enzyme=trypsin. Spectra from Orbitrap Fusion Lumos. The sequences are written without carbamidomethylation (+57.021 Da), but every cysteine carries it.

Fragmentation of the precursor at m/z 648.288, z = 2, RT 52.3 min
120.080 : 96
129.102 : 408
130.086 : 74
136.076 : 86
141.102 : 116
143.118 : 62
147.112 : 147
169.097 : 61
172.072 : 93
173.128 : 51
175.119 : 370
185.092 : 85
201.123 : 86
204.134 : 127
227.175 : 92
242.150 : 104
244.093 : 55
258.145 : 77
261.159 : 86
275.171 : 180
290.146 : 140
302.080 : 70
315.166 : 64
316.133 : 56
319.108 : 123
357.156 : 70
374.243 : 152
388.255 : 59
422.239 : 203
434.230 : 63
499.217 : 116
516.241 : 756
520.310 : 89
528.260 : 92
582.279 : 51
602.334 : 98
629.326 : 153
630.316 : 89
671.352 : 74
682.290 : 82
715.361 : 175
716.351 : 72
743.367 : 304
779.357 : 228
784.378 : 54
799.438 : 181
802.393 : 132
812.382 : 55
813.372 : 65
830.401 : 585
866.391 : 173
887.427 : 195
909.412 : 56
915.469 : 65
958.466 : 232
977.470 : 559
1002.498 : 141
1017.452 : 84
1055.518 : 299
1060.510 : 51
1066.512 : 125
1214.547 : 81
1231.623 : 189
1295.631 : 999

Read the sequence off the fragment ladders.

With a charge of 2+, the precursor at m/z 648.288 amounts to 1294.561 Da as a neutral molecule.

From a start of water plus a proton (19.018), the y ions read from the C-terminal end:
y1 175.119: +156.101 = R
y2 290.146: +115.027 = D
y4 516.241: +226.095 = a gap that could be E + P
y5 629.326: +113.085 = L/I
y6 743.367: +114.041 = N
y7 830.401: +87.034 = S
y8 977.470: +147.069 = F
MH+ - last y ion: 318.10 = a stretch of undetermined residues

b ions in order from the N-terminus, measured from a proton (1.007):
b2 172.072: +171.065 = a gap that could be G + N
b3 319.108: +147.036 = M(+15.99)

From these steps alone: (171.065 Da)M(+15.99)FSNL(226.095 Da)DR. Any L could be I.

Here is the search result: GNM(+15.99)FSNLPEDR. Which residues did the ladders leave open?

171.065 = GN (calculated 171.064)
226.095 = PE (calculated 226.095)
Its calculated mass is 1294.561 Da, and the precursor gives 1294.561.

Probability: 99%
Interpreted peaks:
120.080 → imm F
172.072 → b2
175.119 → y1
290.146 → y2
302.080 → b3-NH3
315.166 → y5^2+
319.108 → b3
499.217 → y4-NH3
516.241 → y4
629.326 → y5
743.367 → y6
812.382 → y7-H2O
813.372 → y7-NH3
830.401 → y7
977.470 → y8
1060.510 → y9-CH4SO